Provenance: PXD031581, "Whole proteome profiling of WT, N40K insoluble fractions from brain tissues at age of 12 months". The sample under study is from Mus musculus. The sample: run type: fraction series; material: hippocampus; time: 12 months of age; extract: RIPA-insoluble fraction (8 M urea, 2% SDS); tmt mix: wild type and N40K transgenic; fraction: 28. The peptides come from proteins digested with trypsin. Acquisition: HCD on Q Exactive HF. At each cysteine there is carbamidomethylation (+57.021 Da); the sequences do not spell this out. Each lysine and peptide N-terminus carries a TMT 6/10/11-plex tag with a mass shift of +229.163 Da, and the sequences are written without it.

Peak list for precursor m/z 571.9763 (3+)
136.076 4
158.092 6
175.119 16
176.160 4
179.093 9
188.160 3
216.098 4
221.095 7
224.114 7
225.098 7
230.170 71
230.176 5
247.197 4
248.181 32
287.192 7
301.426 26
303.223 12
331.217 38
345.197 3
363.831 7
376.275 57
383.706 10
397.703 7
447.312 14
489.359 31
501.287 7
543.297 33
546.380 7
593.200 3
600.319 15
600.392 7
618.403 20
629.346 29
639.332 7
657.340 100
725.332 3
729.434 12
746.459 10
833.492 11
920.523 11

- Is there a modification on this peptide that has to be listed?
  No, there is none to report.

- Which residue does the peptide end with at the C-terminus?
  Lysine (K)

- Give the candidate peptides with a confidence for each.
  TPDGGHSSQEIK
Conf.: 99%

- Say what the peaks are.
  216.098 [int(SQ)], 225.098 [int(HS)], 230.170 [intact tag], 303.223 [a1], 331.217 [b1], 376.275 [y1], 397.703 [b6(2+)], 489.359 [y2], 543.297 [b3], 600.319 [b4], 600.392 [y3-18], 618.403 [y3], 629.346 [a5], 639.332 [b5-18], 657.340 [b5], 729.434 [y4-17], 746.459 [y4], 833.492 [y5], 920.523 [y6]